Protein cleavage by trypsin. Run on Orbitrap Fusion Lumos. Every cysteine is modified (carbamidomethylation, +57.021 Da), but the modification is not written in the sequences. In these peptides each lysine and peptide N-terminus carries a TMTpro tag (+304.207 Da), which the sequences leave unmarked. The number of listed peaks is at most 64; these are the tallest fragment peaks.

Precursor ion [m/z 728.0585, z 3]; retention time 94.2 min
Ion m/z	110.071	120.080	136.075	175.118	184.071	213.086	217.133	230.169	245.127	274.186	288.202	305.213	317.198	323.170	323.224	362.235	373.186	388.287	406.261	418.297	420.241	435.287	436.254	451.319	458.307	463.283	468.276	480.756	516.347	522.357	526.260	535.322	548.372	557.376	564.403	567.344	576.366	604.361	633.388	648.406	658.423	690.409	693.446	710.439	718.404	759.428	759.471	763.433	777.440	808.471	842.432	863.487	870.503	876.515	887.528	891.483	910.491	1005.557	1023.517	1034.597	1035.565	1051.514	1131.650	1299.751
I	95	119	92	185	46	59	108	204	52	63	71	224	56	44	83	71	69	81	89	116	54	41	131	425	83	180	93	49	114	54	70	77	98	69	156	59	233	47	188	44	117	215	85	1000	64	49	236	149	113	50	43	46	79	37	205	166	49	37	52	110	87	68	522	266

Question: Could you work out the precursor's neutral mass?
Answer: The value is 2181.154 Da, the product of (m/z − 1.00728) and 3.

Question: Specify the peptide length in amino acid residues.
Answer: Its length is 18 residues.

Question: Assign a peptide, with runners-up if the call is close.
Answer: GTLGGSNCPFQTTVAVLR - near certain

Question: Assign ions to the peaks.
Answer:
120.08,F immonium
175.12,y1
217.13,int. PF-CO
245.13,int. PF
288.20,y2
305.21,cleaved tag
362.24,b1
373.19,int. PFQ
435.29,a2
458.31,y4
463.28,b2
548.37,a3
557.38,y5
576.37,b3
633.39,b4
658.42,y6
690.41,b5
759.43,b6-H2O
759.47,y7
777.44,b6
863.49,a7
870.50,y8-NH3
887.53,y8
891.48,b7
1023.52,a8
1034.60,y9
1051.51,b8
1131.65,y10

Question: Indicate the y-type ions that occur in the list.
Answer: y1, y2, y4, y5, y6, y7, y8, y9 and y10.

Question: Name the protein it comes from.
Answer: Heme oxygenase 2 (Hmox2, O70252), residues 274 to 291.

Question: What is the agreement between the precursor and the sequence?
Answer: The computed m/z is 728.0585; the error is therefore 0.0 ppm.

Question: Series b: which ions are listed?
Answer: b1, b2, b3, b4, b5, b6, b7 and b8.